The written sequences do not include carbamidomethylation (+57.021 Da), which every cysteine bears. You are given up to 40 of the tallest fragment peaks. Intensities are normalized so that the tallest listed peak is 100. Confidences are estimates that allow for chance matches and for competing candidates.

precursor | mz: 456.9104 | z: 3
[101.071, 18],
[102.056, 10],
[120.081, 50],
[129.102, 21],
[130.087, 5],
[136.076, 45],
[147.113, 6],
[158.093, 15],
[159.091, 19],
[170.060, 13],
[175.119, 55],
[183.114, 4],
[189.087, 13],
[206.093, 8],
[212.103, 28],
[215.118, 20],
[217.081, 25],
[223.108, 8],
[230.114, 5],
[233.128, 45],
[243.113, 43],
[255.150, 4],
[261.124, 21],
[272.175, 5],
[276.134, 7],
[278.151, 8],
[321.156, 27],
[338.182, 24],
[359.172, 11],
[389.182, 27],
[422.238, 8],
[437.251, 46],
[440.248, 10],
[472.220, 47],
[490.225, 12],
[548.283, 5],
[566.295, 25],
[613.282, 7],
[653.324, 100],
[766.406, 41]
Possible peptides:
1. [Acetyl]-AFQTILSEVYR: 90%
Modified residues: acetylation on the N-terminus; Calculated monoisotopic mass: 1367.7085 Da; Explained intensity: 84%; Cleavages seen: 9 of 10; Residues the ladder does not order: A1-F2
Assigned peaks: 101.071 immonium Q, 102.056 immonium E, 120.081 immonium F, 136.076 immonium Y, 158.093 y1-NH3, 175.119 y1, 189.087 int. SE-CO, 212.103 int. QT-H2O, 217.081 int. SE, 230.114 int. QT, 233.128 a2, 243.113 b2-H2O, 261.124 b2, 276.134 int. FQ, 321.156 y2-NH3, 338.182 y2, 389.182 b3, 437.251 y3, 440.248 y7^2, 472.220 b4-H2O, 490.225 b4, 548.283 y4-H2O, 566.295 y4, 653.324 y5, 766.406 y6

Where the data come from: The sample is from Arabidopsis thaliana. Conditions of this sample: strain: Col-0; material: roots; treatment: naphthyl acetic acid; dose: 5 µM; time: 3 days after treatment (17 days growth); medium: 0.3x Murashige and Skoog, 1% sucrose, liquid; extract: anti-GFP co-immunoprecipitation of crosslinked microsomes. Proteolytic enzyme: trypsin. Mass spectrometer: Q Exactive.